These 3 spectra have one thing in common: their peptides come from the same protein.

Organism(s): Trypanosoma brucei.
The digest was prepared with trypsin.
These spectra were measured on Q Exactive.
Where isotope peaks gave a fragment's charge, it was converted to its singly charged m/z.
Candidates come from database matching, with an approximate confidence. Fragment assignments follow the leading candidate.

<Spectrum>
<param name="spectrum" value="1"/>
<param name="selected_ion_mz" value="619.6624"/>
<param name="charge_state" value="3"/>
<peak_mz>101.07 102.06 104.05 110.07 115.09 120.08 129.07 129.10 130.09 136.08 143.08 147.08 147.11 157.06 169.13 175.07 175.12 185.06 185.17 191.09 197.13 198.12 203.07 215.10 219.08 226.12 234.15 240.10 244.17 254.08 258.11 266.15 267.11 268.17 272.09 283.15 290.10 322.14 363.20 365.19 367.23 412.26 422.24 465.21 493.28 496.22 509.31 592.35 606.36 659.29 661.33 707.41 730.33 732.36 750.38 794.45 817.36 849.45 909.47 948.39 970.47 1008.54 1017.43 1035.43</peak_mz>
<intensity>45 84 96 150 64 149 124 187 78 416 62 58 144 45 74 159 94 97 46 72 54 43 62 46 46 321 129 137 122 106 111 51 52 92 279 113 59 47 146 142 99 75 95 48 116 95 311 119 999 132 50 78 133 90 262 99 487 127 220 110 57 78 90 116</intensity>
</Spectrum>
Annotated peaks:
147.11  y_1 +K
244.17  y_2 +P
412.26  y_4 +PA
509.31  y_5 +P
606.36  y_6 +P
707.41  y_7 +T
794.45  y_8 +S
909.47  y_9 +D
1008.54  y_10 +V
258.11  b_2 +EQ
750.38  b_7
849.45  b_8 +V
129.10  y_1-H2O
130.09  y_1-NH3
240.10  b_2-H2O
465.21  b_4-H2O
661.33  b_6-H2O
732.36  b_7-H2O
102.06  a_1
266.15  internal-PPA
268.17  internal-PVA
363.20  internal-PPPA
367.23  internal-PVAV
422.24  internal-PQPV
493.28  internal-PQPVA
592.35  internal-PQPVAV
101.07  immonium Q
Ranked matches:
1. EQPQPVAVVDSTPPPAPK (prob. 0.99)

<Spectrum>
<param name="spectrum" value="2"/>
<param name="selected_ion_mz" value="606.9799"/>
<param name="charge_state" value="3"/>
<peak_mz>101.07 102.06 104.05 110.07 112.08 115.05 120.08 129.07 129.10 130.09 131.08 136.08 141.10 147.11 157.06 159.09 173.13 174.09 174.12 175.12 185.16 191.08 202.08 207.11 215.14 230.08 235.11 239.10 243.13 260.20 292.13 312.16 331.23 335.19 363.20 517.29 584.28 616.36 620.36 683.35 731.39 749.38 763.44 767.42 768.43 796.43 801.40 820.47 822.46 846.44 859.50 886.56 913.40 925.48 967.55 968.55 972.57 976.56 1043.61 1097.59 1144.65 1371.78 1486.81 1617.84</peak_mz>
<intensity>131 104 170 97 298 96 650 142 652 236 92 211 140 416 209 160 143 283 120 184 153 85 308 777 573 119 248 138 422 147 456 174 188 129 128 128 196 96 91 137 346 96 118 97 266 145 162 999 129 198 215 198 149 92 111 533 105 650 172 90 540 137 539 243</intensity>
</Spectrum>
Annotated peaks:
147.11  y_1 +K
260.20  y_2 +L
331.23  y_3 +A
517.29  y_5 +AD
616.36  y_6 +V
731.39  y_7 +D
859.50  y_8 +K
972.57  y_9 +L
1043.61  y_10 +A
1144.65  y_11 +T
1371.78  y_13 +NI
1486.81  y_14 +D
1617.84  y_15 +M
202.08  b_2 +NS
129.10  y_1-H2O
130.09  y_1-NH3
620.36  y_12-H2O 2+
174.09  a_2
104.05  immonium M
Ranked matches:
1. NSMDNITALKDVADALK (prob. 0.99)

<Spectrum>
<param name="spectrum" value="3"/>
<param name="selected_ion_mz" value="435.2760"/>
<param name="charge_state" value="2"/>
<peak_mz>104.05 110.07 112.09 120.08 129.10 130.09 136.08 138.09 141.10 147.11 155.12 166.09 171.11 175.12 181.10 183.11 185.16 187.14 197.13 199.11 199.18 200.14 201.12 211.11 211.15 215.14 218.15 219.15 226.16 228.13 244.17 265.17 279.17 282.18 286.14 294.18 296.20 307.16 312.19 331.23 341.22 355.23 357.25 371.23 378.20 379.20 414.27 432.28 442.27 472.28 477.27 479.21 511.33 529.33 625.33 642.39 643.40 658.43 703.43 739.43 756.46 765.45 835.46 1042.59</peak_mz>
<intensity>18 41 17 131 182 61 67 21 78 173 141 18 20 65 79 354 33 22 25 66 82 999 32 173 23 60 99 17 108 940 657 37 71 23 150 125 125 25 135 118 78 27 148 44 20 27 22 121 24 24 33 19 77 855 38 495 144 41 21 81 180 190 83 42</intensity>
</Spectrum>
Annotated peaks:
147.11  y_1 +K
218.15  y_2 +A
331.23  y_3 +L
432.28  y_4 +T
265.17  y_5 2+ +P
756.46  y_7 +NI
228.13  b_2 +LN
341.22  b_3 +I
129.10  y_1-H2O
130.09  y_1-NH3
201.12  y_2-NH3
414.27  y_4-H2O
511.33  y_5-H2O
739.43  y_7-NH3
211.11  b_2-NH3
200.14  a_2
171.11  internal-PT-CO
181.10  internal-PT-H2O
187.14  internal-TL-CO
197.13  internal-TL-H2O
199.11  internal-PT
211.15  internal-IP
215.14  internal-TL
294.18  internal-IPT-H2O
312.19  internal-IPT
Ranked matches:
1. LNIPTLAK (prob. 0.99)

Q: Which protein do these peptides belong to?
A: PX domain-containing protein (Tb07.26A24.860, Q57X66).

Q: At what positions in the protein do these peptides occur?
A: EQPQPVAVVDSTPPPAPK (47-64), LNIPTLAK (65-72), NSMDNITALKDVADALK (359-375).

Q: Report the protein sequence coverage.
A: Out of 528 residues, 43; that is 8%.